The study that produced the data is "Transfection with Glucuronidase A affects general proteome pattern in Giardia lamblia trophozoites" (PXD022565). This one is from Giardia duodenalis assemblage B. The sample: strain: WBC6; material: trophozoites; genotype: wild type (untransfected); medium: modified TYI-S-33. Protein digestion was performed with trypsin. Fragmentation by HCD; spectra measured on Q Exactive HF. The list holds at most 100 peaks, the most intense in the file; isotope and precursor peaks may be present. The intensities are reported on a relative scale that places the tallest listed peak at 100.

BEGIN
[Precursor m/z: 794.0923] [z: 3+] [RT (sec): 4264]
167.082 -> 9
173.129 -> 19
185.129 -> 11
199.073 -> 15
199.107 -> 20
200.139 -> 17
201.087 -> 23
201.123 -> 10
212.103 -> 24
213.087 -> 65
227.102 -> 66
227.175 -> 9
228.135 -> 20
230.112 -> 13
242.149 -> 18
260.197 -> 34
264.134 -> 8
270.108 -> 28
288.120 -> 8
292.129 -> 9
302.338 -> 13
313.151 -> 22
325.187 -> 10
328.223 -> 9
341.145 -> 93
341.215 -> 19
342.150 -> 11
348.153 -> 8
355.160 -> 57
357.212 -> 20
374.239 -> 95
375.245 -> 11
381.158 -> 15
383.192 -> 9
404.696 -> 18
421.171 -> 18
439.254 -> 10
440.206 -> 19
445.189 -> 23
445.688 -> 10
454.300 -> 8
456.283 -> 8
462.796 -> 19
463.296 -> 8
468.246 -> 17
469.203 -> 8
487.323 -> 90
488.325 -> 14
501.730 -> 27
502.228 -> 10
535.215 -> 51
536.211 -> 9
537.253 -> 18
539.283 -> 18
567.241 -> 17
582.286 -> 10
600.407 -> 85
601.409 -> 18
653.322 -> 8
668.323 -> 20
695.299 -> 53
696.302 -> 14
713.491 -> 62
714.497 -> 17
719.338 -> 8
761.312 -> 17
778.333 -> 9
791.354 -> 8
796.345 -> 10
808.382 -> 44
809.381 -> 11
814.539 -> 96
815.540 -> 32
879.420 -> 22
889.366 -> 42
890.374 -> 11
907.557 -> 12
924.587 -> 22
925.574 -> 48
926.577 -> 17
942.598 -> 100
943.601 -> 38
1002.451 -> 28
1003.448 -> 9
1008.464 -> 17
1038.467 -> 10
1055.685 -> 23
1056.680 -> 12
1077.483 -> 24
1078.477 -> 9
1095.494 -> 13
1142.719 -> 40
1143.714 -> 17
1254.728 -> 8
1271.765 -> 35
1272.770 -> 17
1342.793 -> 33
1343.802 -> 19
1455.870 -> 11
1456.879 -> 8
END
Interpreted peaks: 260.197 -> y2 +IK; 374.239 -> y3 +N; 487.323 -> y4 +L; 600.407 -> y5 +L; 713.491 -> y6 +L; 814.539 -> y7 +T; 942.598 -> y8 +Q; 1055.685 -> y9 +I; 1142.719 -> y10 +S; 1271.765 -> y11 +E; 1342.793 -> y12 +A; 1455.870 -> y13 +L; 1038.467 -> b9; 357.212 -> y3-17; 924.587 -> y8-18; 925.574 -> y8-17; 462.796 -> y8-18^2+; 1254.728 -> y11-17; 213.087 -> b2-18; 173.129 -> internal SI-28; 185.129 -> internal LA; 199.107 -> internal TP; 200.139 -> internal LN-28; 201.087 -> internal AE; 201.123 -> internal SI; 212.103 -> internal NP; 227.102 -> internal PE; 227.175 -> internal LL; 228.135 -> internal LN; 230.112 -> internal QT; 242.149 -> internal QL; 270.108 -> internal AES-18; 288.120 -> internal AES; 328.223 -> internal TLL; 341.145 -> internal PEN; 341.215 -> internal LLN; 355.160 -> internal PEQ; 454.300 -> internal LLLN; 456.283 -> internal IQTL; 468.246 -> internal PEQL; 469.203 -> internal NPEQ; 539.283 -> internal PEQLA; 567.241 -> internal PENPE; 668.323 -> internal PEQLAE; 695.299 -> internal PENPEQ; 342.150 -> internal PEN isotope; 375.245 -> y3 isotope; 463.296 -> y8-18^2+ isotope; 488.325 -> y4 isotope; 601.409 -> y5 isotope; 696.302 -> internal PENPEQ isotope; 714.497 -> y6 isotope; 815.540 -> y7 isotope; 926.577 -> y8-17 isotope; 943.601 -> y8 isotope; 1056.680 -> y9 isotope; 1143.714 -> y10 isotope; 1272.770 -> y11 isotope; 1343.802 -> y12 isotope; 1456.879 -> y13 isotope
Assignment: [Acetyl]-STPENPEQLAESIQTLLLNIK
Assignment confidence: 99%
Modified residues: acetylation on the N-terminus
Formula: C104H174N26O37
Calculated monoisotopic mass: 2379.2533 Da
Error: +0.7 ppm
Matched intensity: 73%
Bond coverage: 12 of 20
Source protein: Heat shock factor binding protein (QR46_3523, A0A132NQY6)
Organism: Giardia duodenalis
Observed mass: 2379.255 Da